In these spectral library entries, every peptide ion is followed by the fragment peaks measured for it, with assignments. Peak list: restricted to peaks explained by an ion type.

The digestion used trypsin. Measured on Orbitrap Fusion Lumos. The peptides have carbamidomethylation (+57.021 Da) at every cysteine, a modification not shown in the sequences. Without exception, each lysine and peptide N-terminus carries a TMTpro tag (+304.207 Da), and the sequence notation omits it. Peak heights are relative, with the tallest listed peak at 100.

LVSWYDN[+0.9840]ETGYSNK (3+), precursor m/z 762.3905
(136.075 66) = Imm-Y,
(159.091 20) = Imm-W,
(231.061 8) = internal DN[+0.9840],
(245.076 10) = internal N[+0.9840]E,
(251.102 6) = internal YS,
(274.118 7) = internal SW,
(279.097 7) = internal YD,
(305.214 17) = whole tag,
(390.303 8) = a1,
(394.123 19) = internal YDN[+0.9840],
(418.298 40) = b1,
(451.319 53) = y1,
(517.366 64) = b2,
(548.334 7) = y2-NH3,
(565.362 51) = y2,
(586.387 20) = b3-H2O,
(604.398 72) = b3,
(635.369 9) = y3-NH3,
(652.394 100) = y3,
(772.466 26) = b4-H2O,
(790.477 67) = b4,
(815.456 20) = y4,
(872.478 34) = y5,
(925.547 7) = a5,
(953.539 25) = b5,
(973.526 12) = y6,
(1068.567 28) = b6,
(1183.593 26) = b7,
(1312.633 9) = b8
Estimated confidence: 0.99

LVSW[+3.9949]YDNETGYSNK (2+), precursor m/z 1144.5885
(305.213 30) = whole tag,
(390.303 26) = a1,
(418.298 100) = b1,
(451.319 40) = y1,
(517.366 72) = b2,
(565.362 20) = y2,
(604.399 23) = b3,
(652.395 56) = y3,
(794.472 33) = b4,
(815.462 14) = y4,
(872.479 30) = y5,
(929.538 12) = a5,
(957.535 19) = b5,
(973.525 21) = y6,
(1072.561 33) = b6,
(1102.568 10) = y7,
(1135.581 11) = p-H2O++,
(1136.079 19) = p-NH3++,
(1186.606 8) = b7,
(1216.611 31) = y8,
(1315.648 17) = b8,
(1331.644 21) = y9,
(1416.696 10) = b9,
(1494.699 9) = y10,
(1636.788 13) = b11,
(1771.813 19) = y12
Estimated confidence: 0.90